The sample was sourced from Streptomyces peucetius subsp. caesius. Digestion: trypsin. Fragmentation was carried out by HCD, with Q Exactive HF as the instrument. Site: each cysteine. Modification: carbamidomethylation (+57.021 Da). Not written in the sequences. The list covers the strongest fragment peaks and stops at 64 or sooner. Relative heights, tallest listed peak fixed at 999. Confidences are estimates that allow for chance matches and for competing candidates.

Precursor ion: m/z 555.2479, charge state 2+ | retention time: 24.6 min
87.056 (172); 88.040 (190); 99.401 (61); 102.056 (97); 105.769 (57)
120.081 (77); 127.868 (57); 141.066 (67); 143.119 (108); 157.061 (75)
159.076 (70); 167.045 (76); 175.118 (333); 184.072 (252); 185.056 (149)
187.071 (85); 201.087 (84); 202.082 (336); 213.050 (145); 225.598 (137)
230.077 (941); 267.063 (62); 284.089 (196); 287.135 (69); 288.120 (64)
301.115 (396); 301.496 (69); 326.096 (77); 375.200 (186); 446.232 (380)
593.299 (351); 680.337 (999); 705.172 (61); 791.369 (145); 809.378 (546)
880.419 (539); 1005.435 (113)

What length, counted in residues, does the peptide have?
It has 10 residues.

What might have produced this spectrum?
#1 NDAESFAAER, 0.99

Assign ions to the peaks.
87.06  a1
88.04  D immonium
102.06  E immonium
120.08  F immonium
159.08  int. DA-CO
175.12  y1
187.07  int. DA
201.09  int. AE
202.08  a2
213.05  b2-NH3
230.08  b2
284.09  b3-NH3
287.14  y2-NH3
288.12  int. AES
301.12  b3
375.20  y3
446.23  y4
593.30  y5
680.34  y6
791.37  y7-H2O
809.38  y7
880.42  y8

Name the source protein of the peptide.
Cellulose-binding protein (OGH68_25175, A0ABY6IFF8), residues 113 to 122.

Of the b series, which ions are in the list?
b2 and b3.

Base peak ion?
The peak at m/z 680.337 comes from y6, that is, the last 6 residues (SFAAER), charge 1+.